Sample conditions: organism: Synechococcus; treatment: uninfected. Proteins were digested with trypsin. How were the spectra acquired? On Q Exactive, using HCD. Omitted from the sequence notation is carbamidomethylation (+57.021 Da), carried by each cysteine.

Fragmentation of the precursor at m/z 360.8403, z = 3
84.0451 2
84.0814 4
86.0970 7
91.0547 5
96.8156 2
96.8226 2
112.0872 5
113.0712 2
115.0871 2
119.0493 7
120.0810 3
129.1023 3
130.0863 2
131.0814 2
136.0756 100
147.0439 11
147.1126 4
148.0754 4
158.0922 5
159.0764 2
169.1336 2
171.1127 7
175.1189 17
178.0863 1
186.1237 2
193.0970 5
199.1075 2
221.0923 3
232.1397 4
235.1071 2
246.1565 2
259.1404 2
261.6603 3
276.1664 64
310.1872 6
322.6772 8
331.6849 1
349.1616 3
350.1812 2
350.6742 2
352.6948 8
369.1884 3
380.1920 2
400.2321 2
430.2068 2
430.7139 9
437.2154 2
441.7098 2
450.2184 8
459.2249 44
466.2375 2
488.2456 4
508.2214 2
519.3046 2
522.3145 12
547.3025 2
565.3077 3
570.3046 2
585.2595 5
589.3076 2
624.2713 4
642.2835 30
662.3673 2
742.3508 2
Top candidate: YGTDRPDTR
Confidence: 99%
PTMs: none | Molecular formula: C44H69N15O17 | Intensity explained: 61% | Backbone bonds with an ion: 7 of 8 | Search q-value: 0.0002 | Order not fixed by the main ion series: P6-D7
Peaks accounted for: 175.1189: y1+; 276.1664: y2+; 488.2456: y4+; 322.6772: y5++; 380.1920: y6++; 430.7139: y7++; 459.2249: y8++; 221.0923: b2+; 158.0922: y1-NH3+; 259.1404: y2-NH3+; 742.3508: y6-NH3+; 450.2184: y8-H2O++; 193.0970: a2+; 131.0814: GT-CO internal; 159.0764: GT internal; 369.1884: DRP internal; 430.2068: GTDR internal; 112.0872: imm R-NH3; 136.0756: imm Y